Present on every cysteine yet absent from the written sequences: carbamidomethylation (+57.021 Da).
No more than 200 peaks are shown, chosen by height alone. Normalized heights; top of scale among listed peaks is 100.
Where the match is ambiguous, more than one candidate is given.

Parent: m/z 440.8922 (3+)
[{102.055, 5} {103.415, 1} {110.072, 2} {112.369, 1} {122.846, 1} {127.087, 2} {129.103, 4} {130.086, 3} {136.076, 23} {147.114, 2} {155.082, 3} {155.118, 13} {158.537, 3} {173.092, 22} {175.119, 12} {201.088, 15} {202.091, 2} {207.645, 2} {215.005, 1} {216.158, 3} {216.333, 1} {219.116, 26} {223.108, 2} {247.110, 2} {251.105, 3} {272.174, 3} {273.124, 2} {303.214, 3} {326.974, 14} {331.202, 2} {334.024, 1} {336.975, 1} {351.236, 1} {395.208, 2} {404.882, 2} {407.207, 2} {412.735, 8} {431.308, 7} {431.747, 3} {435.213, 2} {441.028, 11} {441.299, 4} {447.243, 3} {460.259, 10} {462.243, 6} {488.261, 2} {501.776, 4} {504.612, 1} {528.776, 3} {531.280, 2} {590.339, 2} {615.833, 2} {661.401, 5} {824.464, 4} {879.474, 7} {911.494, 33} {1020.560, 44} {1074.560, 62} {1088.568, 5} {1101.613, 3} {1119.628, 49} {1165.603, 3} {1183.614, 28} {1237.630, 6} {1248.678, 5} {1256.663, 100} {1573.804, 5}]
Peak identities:
175.119: y1 +R
303.214: y2 +K
431.308: y3 +K
216.158: y3 2+
661.401: y5 +TE
331.202: y5 2+
824.464: y6 +Y
412.735: y6 2+
911.494: y7 +S
1074.560: y8 +Y
247.110: b2 +M(ox)V
207.645: y3-NH3 2+
447.243: y7-H2O 2+
528.776: y8-H2O 2+
219.116: a2
435.213: precursor-NH3 3+
102.055: Imm-E
136.076: Imm-Y
Rank 1: M(ox)VYSYTEKKR (0.99)
Molecular formula: C58H93N15O18S; Matched intensity: 33%; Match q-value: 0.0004; From protein: DNA-directed RNA polymerase subunit beta (rpoB, P0A8V4); Location: 1-10; Neutral mass: 1319.655 Da; Residues whose order the peaks leave open: M1-V2, T6-E7

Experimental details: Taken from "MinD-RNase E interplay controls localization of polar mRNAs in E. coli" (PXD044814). The sample is from Escherichia coli. Sample details: strain: chi1488 (minicell-producing); material: minicells (cell poles); extract: anti-GFP pull-down of MS2-GFP-bound RNA, on-bead tryptic digest. The protease used was trypsin. Acquired on Q Exactive Plus. Charge deconvolution was applied to those fragments whose charge was readable.